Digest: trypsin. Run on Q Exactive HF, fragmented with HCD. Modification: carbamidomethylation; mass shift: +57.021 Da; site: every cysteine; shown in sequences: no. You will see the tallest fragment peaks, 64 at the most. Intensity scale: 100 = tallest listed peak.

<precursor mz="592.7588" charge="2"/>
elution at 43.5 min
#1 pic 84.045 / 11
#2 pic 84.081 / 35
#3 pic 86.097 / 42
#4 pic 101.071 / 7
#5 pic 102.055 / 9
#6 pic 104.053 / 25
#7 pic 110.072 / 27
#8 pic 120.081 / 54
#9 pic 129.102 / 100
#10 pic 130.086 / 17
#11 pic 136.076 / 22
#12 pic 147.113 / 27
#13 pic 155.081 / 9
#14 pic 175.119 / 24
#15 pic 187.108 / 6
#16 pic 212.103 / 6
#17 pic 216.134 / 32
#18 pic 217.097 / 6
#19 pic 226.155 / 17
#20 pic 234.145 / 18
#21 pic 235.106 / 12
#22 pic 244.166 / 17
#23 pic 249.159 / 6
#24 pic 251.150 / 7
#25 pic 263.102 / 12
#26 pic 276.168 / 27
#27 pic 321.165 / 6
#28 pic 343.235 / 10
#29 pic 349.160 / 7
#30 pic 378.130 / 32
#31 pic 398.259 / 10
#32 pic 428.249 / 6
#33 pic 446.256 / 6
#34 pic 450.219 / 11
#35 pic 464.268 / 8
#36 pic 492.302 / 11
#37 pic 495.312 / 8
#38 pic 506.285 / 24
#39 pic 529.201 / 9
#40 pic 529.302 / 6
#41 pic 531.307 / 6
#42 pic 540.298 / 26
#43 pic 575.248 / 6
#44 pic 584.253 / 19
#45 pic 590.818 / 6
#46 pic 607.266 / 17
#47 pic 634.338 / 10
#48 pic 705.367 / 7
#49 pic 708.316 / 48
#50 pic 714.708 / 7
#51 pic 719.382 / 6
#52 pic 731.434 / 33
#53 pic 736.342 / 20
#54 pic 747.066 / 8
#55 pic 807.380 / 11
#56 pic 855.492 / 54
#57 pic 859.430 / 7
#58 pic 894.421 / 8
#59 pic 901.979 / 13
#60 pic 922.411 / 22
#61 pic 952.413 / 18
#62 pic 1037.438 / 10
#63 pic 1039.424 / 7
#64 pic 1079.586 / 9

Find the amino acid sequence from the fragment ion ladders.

Neutral mass 1183.503 Da (precursor m/z 592.7588, 2+).

y ladder, read from the C-terminal end, beginning with water plus a proton (19.018):
y1 175.119: +156.101 = R
y2 276.168: +101.049 = T
y 607.266: +331.098 = an unread stretch
y 708.316: +101.050 = T
y 807.380: +99.064 = V
y 922.411: +115.031 = D
y 1037.438: +115.027 = D
Delta (MH+ - last y): 147.07 = F

The b series goes from the N-terminus, and its starting value is a proton (1.007):
b2 263.102: +262.095 = perhaps D + F, or M + M (order unknown)
b3 378.130: +115.028 = D

Sequence with mass gaps: FDDVT[331.098]TR.

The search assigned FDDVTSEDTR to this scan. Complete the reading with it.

Gap 331.098 -> SED (331.102)
Its calculated mass is 1183.499 Da, and the precursor gives 1183.503.

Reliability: 99%
Peak labels:
* 84.045 = immonium E-H2O
* 102.055 = immonium E
* 120.081 = immonium F
* 175.119 = y1+
* 235.106 = a2+
* 263.102 = b2+
* 276.168 = y2+
* 378.130 = b3+
* 607.266 = y5+
* 708.316 = y6+
* 807.380 = y7+
* 922.411 = y8+
* 1037.438 = y9+